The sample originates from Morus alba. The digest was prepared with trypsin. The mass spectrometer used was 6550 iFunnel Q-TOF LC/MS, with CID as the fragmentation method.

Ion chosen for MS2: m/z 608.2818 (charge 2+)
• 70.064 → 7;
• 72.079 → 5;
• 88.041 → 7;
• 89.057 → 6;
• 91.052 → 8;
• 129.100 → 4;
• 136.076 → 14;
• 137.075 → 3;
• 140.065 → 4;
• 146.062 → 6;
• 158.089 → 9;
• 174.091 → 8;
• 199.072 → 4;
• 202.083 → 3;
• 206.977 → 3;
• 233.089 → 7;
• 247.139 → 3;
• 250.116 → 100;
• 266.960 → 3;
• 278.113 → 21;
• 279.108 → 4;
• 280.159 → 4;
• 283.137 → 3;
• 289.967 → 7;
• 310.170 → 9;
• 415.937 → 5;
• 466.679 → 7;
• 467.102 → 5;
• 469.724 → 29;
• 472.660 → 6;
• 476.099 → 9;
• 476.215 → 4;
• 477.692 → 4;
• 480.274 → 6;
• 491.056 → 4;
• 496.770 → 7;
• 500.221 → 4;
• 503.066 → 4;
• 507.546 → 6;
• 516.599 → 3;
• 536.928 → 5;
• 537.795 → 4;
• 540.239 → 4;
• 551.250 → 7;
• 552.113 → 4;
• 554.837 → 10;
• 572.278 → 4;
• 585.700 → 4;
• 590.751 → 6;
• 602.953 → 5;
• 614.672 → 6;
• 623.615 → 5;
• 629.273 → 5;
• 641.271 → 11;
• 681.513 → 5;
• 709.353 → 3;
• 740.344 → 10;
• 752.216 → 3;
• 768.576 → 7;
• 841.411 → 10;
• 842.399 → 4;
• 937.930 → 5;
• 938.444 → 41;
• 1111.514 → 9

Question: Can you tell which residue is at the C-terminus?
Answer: K (lysine).

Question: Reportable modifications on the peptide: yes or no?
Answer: None to report.

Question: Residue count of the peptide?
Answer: The peptide has 10 residues.

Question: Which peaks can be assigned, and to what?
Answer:
y(5): 641.271
y(6): 740.344
y(7): 841.411
y(8): 938.444
y(8)(2+): 469.724
y(9)(2+): 551.250
b(2): 278.113
b(4): 476.215
y(1)-H2O: 129.100
a(2): 250.116
internal-PTVSED: 629.273
immonium P: 70.064
immonium V: 72.079
immonium Y: 136.076

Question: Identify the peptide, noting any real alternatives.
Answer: NYPTVSEDYK (confidence 0.99)

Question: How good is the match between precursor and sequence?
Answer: The theoretical value, m/z 608.2800, yields a relative error of +2.9 ppm.

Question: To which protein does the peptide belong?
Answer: L-ascorbate peroxidase (APX, A0A2P1EDR3), residues 4 to 13 (not unique: other genes encoding it, 1).

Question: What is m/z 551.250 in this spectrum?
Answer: The ion at m/z 551.250 is y(9)(2+), corresponding to the last 9 residues (YPTVSEDYK), charge 2+.